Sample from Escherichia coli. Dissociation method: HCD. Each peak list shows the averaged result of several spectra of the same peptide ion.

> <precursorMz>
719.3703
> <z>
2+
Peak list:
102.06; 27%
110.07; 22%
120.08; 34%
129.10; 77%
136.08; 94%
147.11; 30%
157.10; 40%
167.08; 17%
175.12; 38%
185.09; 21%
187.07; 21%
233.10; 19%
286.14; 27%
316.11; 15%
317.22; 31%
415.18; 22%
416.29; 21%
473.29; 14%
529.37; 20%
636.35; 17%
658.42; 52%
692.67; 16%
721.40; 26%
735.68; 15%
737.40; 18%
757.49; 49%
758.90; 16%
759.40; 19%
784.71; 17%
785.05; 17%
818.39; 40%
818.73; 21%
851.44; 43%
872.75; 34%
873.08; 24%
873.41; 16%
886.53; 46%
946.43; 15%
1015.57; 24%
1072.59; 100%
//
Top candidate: ISESGINTYAQVR
How sure: high
PTMs: none
Monoisotopic mass: 1436.7260 Da
Explained intensity: 21%
Cleavages seen: 5 of 12
Protein's organism: Escherichia coli
Order not shown by the fragments: I1-I6, A10-V12
Interpreted peaks:
102.06,E immonium
136.08,Y immonium
175.12,y1
473.29,y4
636.35,y5
737.40,y6
851.44,y7